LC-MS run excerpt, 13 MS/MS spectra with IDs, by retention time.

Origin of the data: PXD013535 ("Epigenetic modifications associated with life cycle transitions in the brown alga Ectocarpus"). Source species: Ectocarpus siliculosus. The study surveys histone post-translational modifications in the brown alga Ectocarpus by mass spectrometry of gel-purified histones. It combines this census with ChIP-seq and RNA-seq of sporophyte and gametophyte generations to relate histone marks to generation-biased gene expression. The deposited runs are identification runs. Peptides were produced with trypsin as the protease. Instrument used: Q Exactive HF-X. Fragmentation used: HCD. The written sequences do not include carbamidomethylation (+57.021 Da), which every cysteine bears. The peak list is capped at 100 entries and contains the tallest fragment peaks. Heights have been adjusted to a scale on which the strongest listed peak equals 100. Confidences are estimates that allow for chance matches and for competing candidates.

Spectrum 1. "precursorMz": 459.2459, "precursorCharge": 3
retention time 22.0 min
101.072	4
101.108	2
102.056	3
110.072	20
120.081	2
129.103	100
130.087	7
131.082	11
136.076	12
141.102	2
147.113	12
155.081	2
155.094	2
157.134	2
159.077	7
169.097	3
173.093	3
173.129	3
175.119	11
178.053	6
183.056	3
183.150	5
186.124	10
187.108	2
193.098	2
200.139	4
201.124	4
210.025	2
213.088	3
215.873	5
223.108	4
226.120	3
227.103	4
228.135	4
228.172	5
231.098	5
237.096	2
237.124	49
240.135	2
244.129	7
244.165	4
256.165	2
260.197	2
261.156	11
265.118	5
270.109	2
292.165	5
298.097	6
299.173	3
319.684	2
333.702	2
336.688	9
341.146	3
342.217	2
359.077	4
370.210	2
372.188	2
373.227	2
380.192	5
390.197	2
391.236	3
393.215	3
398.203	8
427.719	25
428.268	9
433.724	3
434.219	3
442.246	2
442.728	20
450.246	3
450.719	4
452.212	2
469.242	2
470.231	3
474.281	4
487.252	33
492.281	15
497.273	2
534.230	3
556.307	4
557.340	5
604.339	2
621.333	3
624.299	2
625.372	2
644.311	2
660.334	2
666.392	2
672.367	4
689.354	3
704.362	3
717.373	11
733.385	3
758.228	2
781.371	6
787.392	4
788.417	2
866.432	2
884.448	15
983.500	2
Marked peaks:
ion	m/z
Imm-K	101.108
Imm-E	102.056
y1-H2O	129.103
y1-NH3	130.087
y2++	131.082
Imm-Y	136.076
y1	147.113
a2	237.124
y4++	244.129
y2	261.156
b2	265.118
internal PDG	270.109
y5-H2O++	299.173
y6++	336.688
internal PEN	341.146
y3-H2O	372.188
y3	390.197
internal YKV	391.236
b3	393.215
internal PDGK	398.203
y8-H2O++	433.724
y8++	442.728
y4-H2O	469.242
y4	487.252
b4	492.281
y10++	556.307
internal PDGKPE	624.299
y6	672.367
b6	704.362
y7	787.392
y8-H2O	866.432
y8	884.448
Assignment: TYKVPDGKPENK
Assignment confidence: 0.99
Other candidates: nothing close
Calculated monoisotopic mass: 1374.7143 Da | Error: +1.1 ppm | Explained intensity: 57% | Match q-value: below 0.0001 | Residues the ladder does not order: T1-Y2, G7-K8

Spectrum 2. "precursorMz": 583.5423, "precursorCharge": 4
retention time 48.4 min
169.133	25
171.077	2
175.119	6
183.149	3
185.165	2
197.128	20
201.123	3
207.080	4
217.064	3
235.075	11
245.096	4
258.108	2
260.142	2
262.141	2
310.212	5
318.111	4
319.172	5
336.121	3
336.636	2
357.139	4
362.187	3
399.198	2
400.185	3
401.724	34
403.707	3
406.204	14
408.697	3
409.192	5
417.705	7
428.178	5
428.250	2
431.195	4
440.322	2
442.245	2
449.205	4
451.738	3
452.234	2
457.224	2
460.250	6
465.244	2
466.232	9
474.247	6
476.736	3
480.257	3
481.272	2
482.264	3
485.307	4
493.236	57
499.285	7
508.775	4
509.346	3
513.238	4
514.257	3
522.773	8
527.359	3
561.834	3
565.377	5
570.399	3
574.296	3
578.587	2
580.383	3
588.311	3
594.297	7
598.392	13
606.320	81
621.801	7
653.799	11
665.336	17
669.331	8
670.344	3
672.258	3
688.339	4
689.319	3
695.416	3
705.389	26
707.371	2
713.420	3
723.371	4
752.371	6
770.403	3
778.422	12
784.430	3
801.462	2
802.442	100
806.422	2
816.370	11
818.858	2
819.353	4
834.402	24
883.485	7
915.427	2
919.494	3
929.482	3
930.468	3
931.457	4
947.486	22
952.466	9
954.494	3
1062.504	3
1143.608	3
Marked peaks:
ion	m/z
y2	262.141
b3-NH3	310.212
y3	399.198
b4	440.322
b5-H2O	509.346
y4	513.238
b5	527.359
a6	570.399
y16+++	578.587
b6-H2O	580.383
y5-H2O	594.297
b6	598.392
y11-CH4SO++	621.801
y11++	653.799
y6	669.331
y12++	689.319
y7-CH4SO	752.371
y7	816.370
y15++	818.858
y15++ M+1	819.353
y8	915.427
y9	1062.504
Assignment: KVVISAPSGDAPM[+15.9949]FVM[+15.9949]GVNHDK
Assignment confidence: 0.90
Other candidates: nothing close
Calculated monoisotopic mass: 2330.1399 Da | Error: +0.1 ppm | Explained intensity: 14% | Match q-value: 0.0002 | Residues the ladder does not order: K1-I4, S8-D10, P12-M13, G17-V18, D21-K22
Probable second peptide in the scan: M[+15.9949]STLKEQLPVLSSGSR [z=3] - y1 175.119, b2 235.075, y3 319.172, b3 336.121, y4 406.204, b4 449.205, y5 493.236, y6 606.320, y7 705.389, y8 802.442, b7 834.402, b8 947.486, b10 1143.608

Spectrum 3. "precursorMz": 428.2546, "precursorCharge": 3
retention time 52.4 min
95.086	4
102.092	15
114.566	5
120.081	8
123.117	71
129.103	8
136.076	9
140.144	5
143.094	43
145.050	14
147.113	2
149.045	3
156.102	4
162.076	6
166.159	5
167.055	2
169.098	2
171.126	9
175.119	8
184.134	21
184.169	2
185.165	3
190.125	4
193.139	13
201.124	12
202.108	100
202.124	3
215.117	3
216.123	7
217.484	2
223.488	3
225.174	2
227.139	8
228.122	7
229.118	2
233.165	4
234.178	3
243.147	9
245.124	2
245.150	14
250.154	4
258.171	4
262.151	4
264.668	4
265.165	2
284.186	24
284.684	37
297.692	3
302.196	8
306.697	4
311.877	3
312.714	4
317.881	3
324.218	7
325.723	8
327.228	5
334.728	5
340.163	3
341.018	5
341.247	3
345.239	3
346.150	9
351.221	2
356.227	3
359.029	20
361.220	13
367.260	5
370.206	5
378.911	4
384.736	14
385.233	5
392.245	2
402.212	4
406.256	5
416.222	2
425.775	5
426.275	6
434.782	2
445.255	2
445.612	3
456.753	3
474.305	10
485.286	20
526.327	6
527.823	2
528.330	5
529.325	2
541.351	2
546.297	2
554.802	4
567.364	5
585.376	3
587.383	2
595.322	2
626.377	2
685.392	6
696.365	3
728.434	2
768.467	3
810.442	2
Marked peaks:
ion	m/z
y1	175.119
a2	201.124
b2	229.118
y2-NH3	245.124
y2	262.151
y6++	351.221
y3	361.220
y4	474.305
y9++	527.823
y5	587.383
b6	696.365
Assignment: DLKPQNLLVSR
Assignment confidence: 0.90
Other candidates: nothing close
Calculated monoisotopic mass: 1281.7405 Da | Error: +1.2 ppm | Explained intensity: 8% | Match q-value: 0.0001 | Residues the ladder does not order: D1-L2, K3-Q5

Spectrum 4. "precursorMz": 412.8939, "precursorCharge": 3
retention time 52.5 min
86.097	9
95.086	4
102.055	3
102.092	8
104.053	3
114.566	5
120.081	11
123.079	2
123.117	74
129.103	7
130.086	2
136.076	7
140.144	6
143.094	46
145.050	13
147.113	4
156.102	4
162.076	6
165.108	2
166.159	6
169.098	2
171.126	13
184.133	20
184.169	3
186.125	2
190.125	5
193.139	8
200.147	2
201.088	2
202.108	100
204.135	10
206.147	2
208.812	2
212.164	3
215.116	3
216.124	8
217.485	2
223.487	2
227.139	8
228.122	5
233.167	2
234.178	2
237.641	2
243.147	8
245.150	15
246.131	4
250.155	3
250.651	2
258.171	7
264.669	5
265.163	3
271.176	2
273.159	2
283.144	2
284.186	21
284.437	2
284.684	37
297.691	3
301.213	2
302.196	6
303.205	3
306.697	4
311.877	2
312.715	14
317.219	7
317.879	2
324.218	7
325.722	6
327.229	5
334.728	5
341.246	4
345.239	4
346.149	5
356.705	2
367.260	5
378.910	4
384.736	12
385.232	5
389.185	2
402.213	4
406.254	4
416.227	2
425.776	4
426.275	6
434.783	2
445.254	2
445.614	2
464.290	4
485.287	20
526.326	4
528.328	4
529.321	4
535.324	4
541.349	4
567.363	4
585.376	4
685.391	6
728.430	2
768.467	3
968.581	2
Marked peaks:
ion	m/z
Imm-L/I	86.097
Imm-E	102.055
Imm-M	104.053
Imm-F	120.081
y1-H2O	129.103
y1-NH3	130.086
y1	147.113
y2-H2O	186.125
y2	204.135
y3	317.219
b3	389.185
y4	464.290
y5	535.324
Assignment: MKEIAEAFLGK
Assignment confidence: 0.90
Other candidates: nothing close
Calculated monoisotopic mass: 1235.6584 Da | Error: +1.2 ppm | Explained intensity: 9% | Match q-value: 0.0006 | Residues the ladder does not order: M1-E3, I4-E6

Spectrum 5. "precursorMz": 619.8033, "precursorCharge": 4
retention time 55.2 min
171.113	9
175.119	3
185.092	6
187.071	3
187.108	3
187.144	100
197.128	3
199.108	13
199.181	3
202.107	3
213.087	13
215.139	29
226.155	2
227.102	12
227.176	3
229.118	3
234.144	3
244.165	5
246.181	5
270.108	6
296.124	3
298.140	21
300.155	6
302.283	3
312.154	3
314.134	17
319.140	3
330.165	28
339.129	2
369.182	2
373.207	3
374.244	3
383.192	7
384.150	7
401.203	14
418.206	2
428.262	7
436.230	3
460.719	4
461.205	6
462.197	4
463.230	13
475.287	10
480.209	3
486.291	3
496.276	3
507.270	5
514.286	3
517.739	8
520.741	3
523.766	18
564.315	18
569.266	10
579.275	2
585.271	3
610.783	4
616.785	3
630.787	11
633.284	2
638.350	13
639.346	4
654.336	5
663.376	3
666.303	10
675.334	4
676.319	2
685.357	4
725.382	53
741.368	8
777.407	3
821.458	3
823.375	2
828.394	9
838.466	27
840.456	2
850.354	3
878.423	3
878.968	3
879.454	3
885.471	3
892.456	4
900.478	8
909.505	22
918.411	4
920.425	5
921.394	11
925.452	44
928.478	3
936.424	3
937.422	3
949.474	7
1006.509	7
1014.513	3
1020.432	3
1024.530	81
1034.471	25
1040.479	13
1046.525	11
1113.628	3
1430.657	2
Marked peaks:
ion	m/z
b2	187.108
y2	246.181
b3-H2O	298.140
b8++	461.205
b9++	517.739
y10++	523.766
y5	564.315
b11++	630.787
y6	663.376
b12++	666.303
b7	850.354
y8	892.456
b8	921.394
y9	949.474
y19-H2O++	1006.509
b9	1034.471
y10	1046.525
b13	1430.657
Assignment: SVEMHHEALPEAVPGDNVGFNVK
Assignment confidence: 0.99
Other candidates: nothing close
Calculated monoisotopic mass: 2475.1853 Da | Error: -0.5 ppm | Explained intensity: 18% | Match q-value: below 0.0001 | Residues the ladder does not order: S1-V2, E3-E7, P10-E11, D16-N17, G19-N21, V22-K23
Probable second peptide in the scan: TPDPSSFAFNR [z=2] - y1 175.119, b2 199.108, b3 314.134, y3 436.230, y4 507.270, y5 654.336, y6 741.368, y7 828.394, y8 925.452, y9 1040.479

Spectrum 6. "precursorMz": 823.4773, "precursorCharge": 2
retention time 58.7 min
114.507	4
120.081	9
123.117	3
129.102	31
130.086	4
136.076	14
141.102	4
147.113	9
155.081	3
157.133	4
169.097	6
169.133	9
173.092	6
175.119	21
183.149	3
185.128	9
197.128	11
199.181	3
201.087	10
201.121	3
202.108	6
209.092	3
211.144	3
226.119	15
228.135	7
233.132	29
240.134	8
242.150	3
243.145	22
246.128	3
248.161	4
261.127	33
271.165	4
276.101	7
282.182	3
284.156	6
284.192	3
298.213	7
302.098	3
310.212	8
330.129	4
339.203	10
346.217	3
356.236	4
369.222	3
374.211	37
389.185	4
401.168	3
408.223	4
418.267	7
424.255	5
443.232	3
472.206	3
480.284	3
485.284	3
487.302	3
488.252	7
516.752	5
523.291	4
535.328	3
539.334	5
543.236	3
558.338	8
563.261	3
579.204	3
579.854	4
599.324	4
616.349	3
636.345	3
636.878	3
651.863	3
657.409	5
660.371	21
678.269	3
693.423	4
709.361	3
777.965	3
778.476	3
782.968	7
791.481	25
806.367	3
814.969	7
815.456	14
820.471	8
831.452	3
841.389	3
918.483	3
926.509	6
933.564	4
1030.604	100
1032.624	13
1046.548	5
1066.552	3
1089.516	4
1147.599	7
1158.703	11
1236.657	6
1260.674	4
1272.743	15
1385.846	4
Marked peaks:
ion	m/z
Imm-Y	136.076
internal AL-CO	157.133
y1	175.119
internal PI-CO	183.149
internal AL	185.128
b2-CH4SO	197.128
internal PI	211.144
internal LN	228.135
a2	233.132
internal NK	243.145
b2	261.127
b3-CH4SO	310.212
a3	346.217
b3	374.211
b4-CH4SO	424.255
y4	487.302
b4	488.252
y5	558.338
y10++	579.854
b5-NH3	599.324
b5	616.349
b11++	636.878
y6	657.409
y12++	693.423
prec-CH4SO++	791.481
prec-NH3++	814.969
y7	820.471
y8	933.564
y9	1030.604
y10	1158.703
b11	1272.743
y12	1385.846
Assignment: M[+15.9949]LLNKPIYVALAQR
Assignment confidence: 0.99
Other candidates: nothing close
Calculated monoisotopic mass: 1644.9385 Da | Error: +0.9 ppm | Explained intensity: 53% | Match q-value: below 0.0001 | Residues the ladder does not order: M1-L2, A12-Q13

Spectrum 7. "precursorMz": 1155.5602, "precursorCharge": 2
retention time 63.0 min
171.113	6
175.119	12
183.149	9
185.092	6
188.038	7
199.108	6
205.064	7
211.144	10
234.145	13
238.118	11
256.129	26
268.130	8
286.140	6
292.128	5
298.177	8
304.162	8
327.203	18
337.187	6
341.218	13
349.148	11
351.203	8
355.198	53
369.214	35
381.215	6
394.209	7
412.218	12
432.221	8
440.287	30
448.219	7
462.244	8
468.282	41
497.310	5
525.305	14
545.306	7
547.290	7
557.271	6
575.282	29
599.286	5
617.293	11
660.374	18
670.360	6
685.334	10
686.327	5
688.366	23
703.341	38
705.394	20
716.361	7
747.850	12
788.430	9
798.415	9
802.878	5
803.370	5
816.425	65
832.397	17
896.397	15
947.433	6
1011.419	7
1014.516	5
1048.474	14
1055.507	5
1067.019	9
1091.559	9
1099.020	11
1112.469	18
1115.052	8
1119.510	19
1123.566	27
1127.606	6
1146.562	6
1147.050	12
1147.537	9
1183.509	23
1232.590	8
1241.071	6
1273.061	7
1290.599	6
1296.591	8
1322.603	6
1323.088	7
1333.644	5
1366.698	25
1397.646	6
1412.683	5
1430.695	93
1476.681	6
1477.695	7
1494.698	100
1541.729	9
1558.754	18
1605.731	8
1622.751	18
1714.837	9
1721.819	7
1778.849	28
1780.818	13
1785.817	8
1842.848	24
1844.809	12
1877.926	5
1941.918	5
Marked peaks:
ion	m/z
internal AV	171.113
y1	175.119
a2	183.149
internal PS	185.092
internal PT	199.108
internal M[+15.9949]G	205.064
b2	211.144
internal PSA-H2O	238.118
internal PSA	256.129
internal YQ	292.128
b3	298.177
y2	304.162
a4	341.218
b4-H2O	351.203
internal PSAV	355.198
b4	369.214
internal PSAVG	412.218
y3	432.221
a5	440.287
internal VGYQ	448.219
b5	468.282
a6	497.310
b6	525.305
y4	545.306
internal PSAVGY	575.282
a7	660.374
b7-H2O	670.360
b7	688.366
y13++	747.850
a8	788.430
b8-H2O	798.415
y14-H2O++	802.878
y14-NH3++	803.370
b8	816.425
y7-CH4SO	832.397
y7	896.397
y8	1011.419
y9-CH4SO	1048.474
y20-CH4SO++	1067.019
y20++	1099.020
y9	1112.469
y10-CH4SO	1119.510
prec-CH4SO++	1123.566
b11	1127.606
prec-H2O++	1146.562
prec-NH3++	1147.050
y10	1183.509
y11-CH4SO	1232.590
y11	1296.591
y12-CH4SO	1333.644
y12	1397.646
y13-CH4SO	1430.695
y13-H2O	1476.681
y13-H2O M+1	1477.695
y13	1494.698
y14-CH4SO	1558.754
y14-NH3	1605.731
y14	1622.751
y15-CH4SO	1721.819
y16-CH4SO	1778.849
y15	1785.817
y16	1842.848
y17	1941.918
Assignment: IPSAVGYQPTLATDM[+15.9949]GM[+15.9949]LQER
Assignment confidence: 0.99
Other candidates: nothing close
Calculated monoisotopic mass: 2309.1032 Da | Error: +1.2 ppm | Explained intensity: 75% | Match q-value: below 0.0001 | Residues the ladder does not order: M15-M17

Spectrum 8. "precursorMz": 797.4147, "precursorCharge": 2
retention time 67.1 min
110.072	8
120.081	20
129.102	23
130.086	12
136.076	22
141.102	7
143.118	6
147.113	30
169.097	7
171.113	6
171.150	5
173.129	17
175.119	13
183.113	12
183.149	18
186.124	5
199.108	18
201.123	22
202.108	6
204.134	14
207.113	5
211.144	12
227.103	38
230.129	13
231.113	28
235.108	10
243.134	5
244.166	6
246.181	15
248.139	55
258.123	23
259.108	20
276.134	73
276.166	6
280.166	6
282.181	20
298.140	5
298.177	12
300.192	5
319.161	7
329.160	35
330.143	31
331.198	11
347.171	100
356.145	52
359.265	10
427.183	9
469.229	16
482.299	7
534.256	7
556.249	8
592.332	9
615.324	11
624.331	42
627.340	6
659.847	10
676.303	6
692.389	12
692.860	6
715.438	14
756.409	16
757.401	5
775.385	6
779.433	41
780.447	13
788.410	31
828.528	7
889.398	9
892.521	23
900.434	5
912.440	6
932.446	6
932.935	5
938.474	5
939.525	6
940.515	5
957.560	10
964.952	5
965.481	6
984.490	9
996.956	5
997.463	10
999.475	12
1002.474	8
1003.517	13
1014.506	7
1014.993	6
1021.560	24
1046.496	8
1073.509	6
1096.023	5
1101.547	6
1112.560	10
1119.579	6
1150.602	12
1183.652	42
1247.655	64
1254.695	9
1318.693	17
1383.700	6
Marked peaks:
ion	m/z
Imm-F	120.081
y1-H2O	129.102
y1-NH3	130.086
internal AP-CO	141.102
y1	147.113
internal AP	169.097
internal IS-CO	173.129
internal IS-H2O	183.113
internal PE-CO	199.108
internal IS	201.123
internal PE	227.103
internal EI	243.134
y2	246.181
a2	248.139
b2-H2O	258.123
b2-NH3	259.108
b2	276.134
internal APE	298.140
b3-H2O	329.160
b3-NH3	330.143
b3	347.171
internal PEE	356.145
y3	359.265
internal APEE	427.183
internal PEEI	469.229
y11-CH4SO++	592.332
y11-H2O++	615.324
y11++	624.331
y12++	659.847
y7-CH4SO	715.438
y7	779.433
prec-H2O++	788.410
y8	892.521
y9-CH4SO	957.560
y9	1021.560
y10	1150.602
y11-CH4SO	1183.652
y11	1247.655
y12-CH4SO	1254.695
y12	1318.693
Assignment: QFAPEEISSM[+15.9949]VLVK
Assignment confidence: 0.99
Other candidates: nothing close
Calculated monoisotopic mass: 1592.8120 Da | Error: +1.8 ppm | Explained intensity: 66% | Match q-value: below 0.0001 | Residues the ladder does not order: Q1-F2, S8-V11

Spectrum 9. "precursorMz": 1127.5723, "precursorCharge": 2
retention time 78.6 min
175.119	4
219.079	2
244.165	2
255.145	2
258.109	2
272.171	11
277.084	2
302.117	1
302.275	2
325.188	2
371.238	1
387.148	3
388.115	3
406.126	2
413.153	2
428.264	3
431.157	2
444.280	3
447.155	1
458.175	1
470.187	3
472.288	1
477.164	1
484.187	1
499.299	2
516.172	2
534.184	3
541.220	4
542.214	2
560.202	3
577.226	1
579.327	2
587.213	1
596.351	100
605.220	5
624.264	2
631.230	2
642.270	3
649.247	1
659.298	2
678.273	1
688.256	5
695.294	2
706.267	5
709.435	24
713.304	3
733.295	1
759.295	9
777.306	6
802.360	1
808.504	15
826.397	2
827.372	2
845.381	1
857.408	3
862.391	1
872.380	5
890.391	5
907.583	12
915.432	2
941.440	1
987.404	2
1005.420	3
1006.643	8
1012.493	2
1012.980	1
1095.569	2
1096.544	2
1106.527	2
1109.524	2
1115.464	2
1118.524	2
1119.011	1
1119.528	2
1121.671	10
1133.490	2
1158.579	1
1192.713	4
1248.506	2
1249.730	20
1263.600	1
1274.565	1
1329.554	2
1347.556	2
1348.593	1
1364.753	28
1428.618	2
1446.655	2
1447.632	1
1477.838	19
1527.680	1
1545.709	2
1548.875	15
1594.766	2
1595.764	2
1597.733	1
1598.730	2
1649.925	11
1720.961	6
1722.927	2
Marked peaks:
ion	m/z
y1	175.119
internal M[+15.9949]A	219.079
y2-NH3	255.145
b3	258.109
y2	272.171
internal EM[+15.9949]	277.084
internal PAGV	325.188
y3	371.238
b4	387.148
internal EEM[+15.9949]-H2O	388.115
internal EEM[+15.9949]	406.126
y4	428.264
b5-CH4SO	470.187
internal AEEM[+15.9949]	477.164
y5	499.299
b5-H2O	516.172
b5	534.184
a6	577.226
y6-NH3	579.327
b6-H2O	587.213
y6	596.351
b6	605.220
b7-CH4SO	642.270
a7	678.273
b7-H2O	688.256
b7	706.267
y7	709.435
b8-H2O	759.295
b8	777.306
y8	808.504
b9-CH4SO	826.397
b9-H2O	872.380
b9	890.391
y9	907.583
b10-H2O	987.404
b10	1005.420
y10	1006.643
prec-CH4SO++	1095.569
b12-H2O	1115.464
y11	1121.671
b12	1133.490
y12	1192.713
b13	1248.506
y13	1249.730
b14-H2O	1329.554
y14	1364.753
b15-H2O	1428.618
b15	1446.655
y15	1477.838
b16	1545.709
y16	1548.875
y17	1649.925
y18	1720.961
Assignment: GAEEM[+15.9949]ATALDGADVVVIPAGVPR
Assignment confidence: 0.99
Other candidates: nothing close
Calculated monoisotopic mass: 2253.1311 Da | Error: -0.5 ppm | Explained intensity: 82% | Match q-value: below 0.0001 | Residues the ladder does not order: G1-E3

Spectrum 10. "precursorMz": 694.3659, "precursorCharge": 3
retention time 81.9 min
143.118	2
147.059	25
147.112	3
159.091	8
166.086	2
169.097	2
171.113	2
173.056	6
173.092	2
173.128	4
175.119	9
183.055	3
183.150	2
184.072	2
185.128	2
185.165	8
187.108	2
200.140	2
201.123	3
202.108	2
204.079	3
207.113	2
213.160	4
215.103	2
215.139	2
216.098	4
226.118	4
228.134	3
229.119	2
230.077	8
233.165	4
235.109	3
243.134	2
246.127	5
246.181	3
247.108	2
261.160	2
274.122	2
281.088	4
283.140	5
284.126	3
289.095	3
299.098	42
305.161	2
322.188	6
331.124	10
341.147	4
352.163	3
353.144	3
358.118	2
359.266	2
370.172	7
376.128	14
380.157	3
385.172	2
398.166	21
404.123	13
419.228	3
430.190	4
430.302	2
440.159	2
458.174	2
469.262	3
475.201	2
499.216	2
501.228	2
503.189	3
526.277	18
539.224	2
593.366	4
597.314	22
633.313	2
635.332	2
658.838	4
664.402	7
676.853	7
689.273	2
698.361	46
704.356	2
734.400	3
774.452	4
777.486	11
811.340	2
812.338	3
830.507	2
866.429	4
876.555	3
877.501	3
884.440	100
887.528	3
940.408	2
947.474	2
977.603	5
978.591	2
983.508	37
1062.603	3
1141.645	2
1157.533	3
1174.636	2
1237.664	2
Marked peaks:
ion	m/z
y1	147.112
b2	216.098
y2	246.181
b3	331.124
y3	359.266
b4	430.190
y4	430.302
b5	501.228
y5	593.366
y6	664.402
y7	777.486
y8	876.555
y9	977.603
Assignment: TNDVAGDGTTTATVLAYAIVK
Assignment confidence: 0.90
Other candidates: nothing close
Calculated monoisotopic mass: 2080.0688 Da | Error: +3.4 ppm | Explained intensity: 10% | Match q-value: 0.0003 | Residues the ladder does not order: T1-N2, G6-A12

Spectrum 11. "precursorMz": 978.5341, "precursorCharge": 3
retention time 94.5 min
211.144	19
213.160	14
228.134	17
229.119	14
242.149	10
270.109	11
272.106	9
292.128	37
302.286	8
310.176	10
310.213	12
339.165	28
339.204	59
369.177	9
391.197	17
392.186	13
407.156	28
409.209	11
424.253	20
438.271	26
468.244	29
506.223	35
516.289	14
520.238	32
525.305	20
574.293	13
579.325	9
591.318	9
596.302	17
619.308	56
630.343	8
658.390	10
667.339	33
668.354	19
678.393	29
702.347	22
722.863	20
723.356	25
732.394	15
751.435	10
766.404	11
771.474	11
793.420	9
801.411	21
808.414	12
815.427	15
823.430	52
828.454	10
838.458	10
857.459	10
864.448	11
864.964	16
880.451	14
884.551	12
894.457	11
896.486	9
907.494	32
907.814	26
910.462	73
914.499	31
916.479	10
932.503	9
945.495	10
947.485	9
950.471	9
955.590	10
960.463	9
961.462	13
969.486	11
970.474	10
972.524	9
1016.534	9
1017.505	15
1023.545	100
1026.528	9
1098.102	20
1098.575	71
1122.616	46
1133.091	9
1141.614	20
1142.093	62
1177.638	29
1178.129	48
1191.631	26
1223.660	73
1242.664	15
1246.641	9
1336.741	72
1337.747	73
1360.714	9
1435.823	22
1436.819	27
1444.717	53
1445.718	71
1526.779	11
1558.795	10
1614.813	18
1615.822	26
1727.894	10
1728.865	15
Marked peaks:
ion	m/z
b3	339.165
b6++	339.204
y6	658.390
y7	771.474
y8	884.551
y9	955.590
prec-H2O+++	972.524
b18-H2O++	1016.534
y21++	1177.638
b22-H2O++	1242.664
y14	1526.779
Assignment: [-17.0265]-QLNIKPQVDKFIFDDGHAIILLAEGR
Assignment confidence: 0.90
Other candidates: nothing close
Calculated monoisotopic mass: 2932.5811 Da | Error: -0.2 ppm | Explained intensity: 9% | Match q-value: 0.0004 | Residues the ladder does not order: Q1-N3, I4-K5, Q7-I12, F13-H17, L21-R26
Probable second peptide in the scan: IDYQVLTVLSGVAQSAYK [z=2] - b2 229.119, y2 310.176, y4 468.244, b4 520.238, y5 596.302, b5 619.308, y6 667.339, b6 732.394, y7 766.404, y8 823.430, y9 910.462, b8 932.503, y10 1023.545, y11 1122.616, y12 1223.660, y13 1336.741, y14 1435.823

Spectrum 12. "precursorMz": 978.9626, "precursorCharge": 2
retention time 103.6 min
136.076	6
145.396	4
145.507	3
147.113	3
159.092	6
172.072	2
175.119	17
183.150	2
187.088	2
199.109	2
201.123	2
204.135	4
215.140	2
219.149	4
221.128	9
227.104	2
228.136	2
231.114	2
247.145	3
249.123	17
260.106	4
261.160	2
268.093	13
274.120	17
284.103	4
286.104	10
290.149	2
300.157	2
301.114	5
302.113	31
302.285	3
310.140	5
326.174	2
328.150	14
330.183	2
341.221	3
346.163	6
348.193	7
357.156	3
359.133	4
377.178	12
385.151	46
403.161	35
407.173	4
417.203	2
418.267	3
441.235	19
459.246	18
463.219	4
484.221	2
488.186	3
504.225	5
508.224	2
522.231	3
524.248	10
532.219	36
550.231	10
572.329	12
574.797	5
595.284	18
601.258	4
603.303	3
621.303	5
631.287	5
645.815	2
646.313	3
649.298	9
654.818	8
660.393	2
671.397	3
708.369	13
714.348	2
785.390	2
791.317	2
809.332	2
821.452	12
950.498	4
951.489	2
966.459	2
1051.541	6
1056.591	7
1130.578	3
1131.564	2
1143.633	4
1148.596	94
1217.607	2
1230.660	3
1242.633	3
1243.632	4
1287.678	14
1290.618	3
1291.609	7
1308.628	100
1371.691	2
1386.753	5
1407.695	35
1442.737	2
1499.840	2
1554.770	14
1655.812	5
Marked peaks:
ion	m/z
Imm-W	159.092
y1	175.119
internal PT	199.109
internal FV-CO	219.149
internal TF-CO	221.128
internal TF-H2O	231.114
internal FV	247.145
internal TF	249.123
internal VC	260.106
a2	274.120
b2-H2O	284.103
y2	290.149
b2	302.113
internal PTE-H2O	310.140
internal PTE	328.150
internal TFV-H2O	330.183
internal TFV	348.193
y3	377.178
b3-H2O	385.151
b3	403.161
internal FVC	407.173
internal PTEI	441.235
internal FVCP	504.225
internal TFVC	508.224
y4	524.248
b4-H2O	532.219
b4	550.231
y10++	574.797
y5	595.284
a5	621.303
b5-H2O	631.287
y11-H2O++	645.815
y11-H2O++ M+1	646.313
b5	649.298
y11++	654.818
y6	708.369
b6-H2O	791.317
b6	809.332
y7	821.452
y8	950.498
y9	1051.541
y10-H2O	1130.578
y10-NH3	1131.564
y10	1148.596
y11-H2O	1290.618
y11-NH3	1291.609
y11	1308.628
y12	1407.695
y13	1554.770
y14	1655.812
Assignment: DWTFVCPTEIIAFSDR
Assignment confidence: 0.99
Other candidates: nothing close
Calculated monoisotopic mass: 1955.9087 Da | Error: +1.0 ppm | Explained intensity: 77% | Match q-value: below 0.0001 | Residues the ladder does not order: D1-W2

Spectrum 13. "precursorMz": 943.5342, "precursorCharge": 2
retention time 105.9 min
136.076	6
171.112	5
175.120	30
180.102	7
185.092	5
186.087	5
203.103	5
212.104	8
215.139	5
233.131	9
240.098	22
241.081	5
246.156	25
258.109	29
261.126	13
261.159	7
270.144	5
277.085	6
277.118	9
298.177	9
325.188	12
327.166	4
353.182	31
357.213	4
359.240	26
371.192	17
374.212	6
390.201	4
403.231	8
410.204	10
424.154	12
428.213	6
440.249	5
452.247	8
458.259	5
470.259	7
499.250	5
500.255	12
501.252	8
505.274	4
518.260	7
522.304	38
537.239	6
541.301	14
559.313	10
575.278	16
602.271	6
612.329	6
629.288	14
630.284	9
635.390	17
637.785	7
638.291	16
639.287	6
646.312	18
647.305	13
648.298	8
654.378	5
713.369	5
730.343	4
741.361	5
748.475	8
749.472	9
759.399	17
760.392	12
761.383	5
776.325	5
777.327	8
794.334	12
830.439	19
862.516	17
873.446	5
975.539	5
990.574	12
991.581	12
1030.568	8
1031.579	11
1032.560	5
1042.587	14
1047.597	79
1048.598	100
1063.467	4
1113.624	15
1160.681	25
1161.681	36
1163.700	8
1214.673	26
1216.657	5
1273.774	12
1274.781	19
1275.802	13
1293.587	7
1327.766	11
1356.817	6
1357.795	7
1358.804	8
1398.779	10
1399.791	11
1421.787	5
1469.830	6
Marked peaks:
ion	m/z
b2-H2O	185.092
b2	203.103
b3-H2O	298.177
y4	403.231
b5-H2O	470.259
y5	518.260
b6-H2O	541.301
b6	559.313
y6	575.278
y7-NH3	629.288
y7	646.312
b7-H2O	654.378
y8	759.399
y9	830.439
y11	1042.587
y12	1113.624
y13	1214.673
y14	1327.766
y15	1398.779
y15 M+1	1399.791
y16	1469.830
Assignment: TTLTAAITAVLALAGDANAK
Assignment confidence: 0.99
Other candidates: nothing close
Calculated monoisotopic mass: 1885.0520 Da | Error: +1.0 ppm | Explained intensity: 20% | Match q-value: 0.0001 | Residues the ladder does not order: L3-T4, V10-L11, A17-K20
Probable second peptide in the scan: EQLFEM[+15.9949]PTAGTALM[+15.9949]LLGQNLLYLAR [z=3] - y1 175.120, y2 246.156, b2 258.109, y3 359.240, b3 371.192, y4 522.304, y5 635.390, b5 647.305, y6 748.475, b6 794.334, y7 862.516, y8 990.574, y9 1047.597, y10 1160.681